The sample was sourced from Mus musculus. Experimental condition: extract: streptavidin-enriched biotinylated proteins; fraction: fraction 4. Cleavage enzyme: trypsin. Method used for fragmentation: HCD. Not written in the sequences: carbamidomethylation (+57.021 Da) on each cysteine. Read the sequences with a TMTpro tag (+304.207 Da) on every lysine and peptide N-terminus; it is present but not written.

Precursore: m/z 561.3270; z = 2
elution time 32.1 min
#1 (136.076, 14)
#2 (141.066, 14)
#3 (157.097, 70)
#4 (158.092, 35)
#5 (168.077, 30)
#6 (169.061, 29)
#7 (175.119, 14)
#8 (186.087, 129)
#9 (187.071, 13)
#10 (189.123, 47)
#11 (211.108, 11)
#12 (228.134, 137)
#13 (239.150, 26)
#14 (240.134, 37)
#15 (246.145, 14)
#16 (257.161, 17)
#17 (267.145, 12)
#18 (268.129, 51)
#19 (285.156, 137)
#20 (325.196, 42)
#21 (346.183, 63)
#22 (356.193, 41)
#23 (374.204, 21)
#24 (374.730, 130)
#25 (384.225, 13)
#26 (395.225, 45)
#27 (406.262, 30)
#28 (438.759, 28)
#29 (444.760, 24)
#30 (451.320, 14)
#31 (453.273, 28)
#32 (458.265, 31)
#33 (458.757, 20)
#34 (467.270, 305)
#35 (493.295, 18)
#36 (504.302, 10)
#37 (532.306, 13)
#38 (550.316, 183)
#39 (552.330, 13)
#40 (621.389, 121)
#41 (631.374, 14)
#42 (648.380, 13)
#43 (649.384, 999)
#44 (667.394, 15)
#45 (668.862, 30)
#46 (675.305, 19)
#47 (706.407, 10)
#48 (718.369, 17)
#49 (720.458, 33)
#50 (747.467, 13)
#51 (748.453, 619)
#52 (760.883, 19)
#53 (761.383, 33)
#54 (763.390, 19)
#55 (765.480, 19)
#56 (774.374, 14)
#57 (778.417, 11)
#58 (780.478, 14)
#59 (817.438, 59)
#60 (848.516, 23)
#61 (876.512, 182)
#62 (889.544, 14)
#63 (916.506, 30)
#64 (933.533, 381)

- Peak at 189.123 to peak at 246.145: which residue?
  Taking the difference yields 57.022, in agreement with glycine (G), residue mass 57.021.

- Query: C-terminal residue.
  Alanine [A].

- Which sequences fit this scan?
  TSGVVQGVA (confidence 99%)

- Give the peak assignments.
  157.10 [internal GV]; 158.09 [internal QG-CO]; 186.09 [internal QG]; 189.12 [y2]; 228.13 [y3-H2O]; 246.15 [y3]; 285.16 [internal VQG]; 356.19 [y4-H2O]; 374.20 [y4]; 384.23 [internal GVVQ]; 406.26 [b1]; 493.30 [b2]; 532.31 [b3-H2O]; 550.32 [b3]; 621.39 [a4]; 631.37 [b4-H2O]; 649.38 [b4]; 720.46 [a5]; 748.45 [b5]; 848.52 [a6]; 876.51 [b6]; 916.51 [b7-NH3]; 933.53 [b7]

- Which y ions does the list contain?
  y2, y3 and y4.

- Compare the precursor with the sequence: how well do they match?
  Using the theoretical m/z of 561.3279, one obtains an error of -1.6 ppm.

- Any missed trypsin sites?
  None were missed.

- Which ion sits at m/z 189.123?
  m/z 189.123 is labelled y2, which refers to the last 2 residues (VA), charge 1+.